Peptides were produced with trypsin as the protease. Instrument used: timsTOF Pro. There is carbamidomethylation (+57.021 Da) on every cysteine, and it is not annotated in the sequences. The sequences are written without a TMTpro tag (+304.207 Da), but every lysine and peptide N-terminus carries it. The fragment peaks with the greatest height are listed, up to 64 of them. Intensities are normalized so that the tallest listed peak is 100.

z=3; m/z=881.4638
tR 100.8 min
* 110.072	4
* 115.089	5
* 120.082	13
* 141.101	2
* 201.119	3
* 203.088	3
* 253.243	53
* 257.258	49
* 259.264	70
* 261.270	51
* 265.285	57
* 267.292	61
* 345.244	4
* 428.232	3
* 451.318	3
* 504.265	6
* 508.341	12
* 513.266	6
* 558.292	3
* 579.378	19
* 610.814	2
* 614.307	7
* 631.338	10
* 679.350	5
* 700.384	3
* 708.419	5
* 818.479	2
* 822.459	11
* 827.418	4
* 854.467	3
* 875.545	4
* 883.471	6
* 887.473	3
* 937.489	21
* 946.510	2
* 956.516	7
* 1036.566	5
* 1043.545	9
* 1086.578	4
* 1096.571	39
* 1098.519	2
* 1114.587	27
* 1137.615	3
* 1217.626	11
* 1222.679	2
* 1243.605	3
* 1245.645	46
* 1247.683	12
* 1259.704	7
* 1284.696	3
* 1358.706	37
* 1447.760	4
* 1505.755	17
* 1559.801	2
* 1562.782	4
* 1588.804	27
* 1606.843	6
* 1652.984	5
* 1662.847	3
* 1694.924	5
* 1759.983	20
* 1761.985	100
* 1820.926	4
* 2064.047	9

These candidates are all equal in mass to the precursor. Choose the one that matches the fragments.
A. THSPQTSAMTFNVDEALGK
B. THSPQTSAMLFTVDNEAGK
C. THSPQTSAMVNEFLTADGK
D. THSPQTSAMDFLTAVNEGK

The answer is B.

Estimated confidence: near certain, 99%
Peak annotations: 451.318 = y1 | 508.341 = y2 | 579.378 = y3 | 708.419 = y4 | 822.459 = y5 | 937.489 = y6 | 1036.566 = y7 | 1137.615 = y8 | 1284.696 = y9 | 428.232 = b5++ | 956.516 = b6 | 1043.545 = b7 | 1114.587 = b8 | 1245.645 = b9 | 1358.706 = b10 | 1505.755 = b11 | 1606.843 = b12 | 1820.926 = b14 | 513.266 = b7-H2O++ | 1096.571 = b8-H2O | 614.307 = b9-H2O++ | 1588.804 = b12-H2O | 1217.626 = a9 | 110.072 = imm H | 120.082 = imm F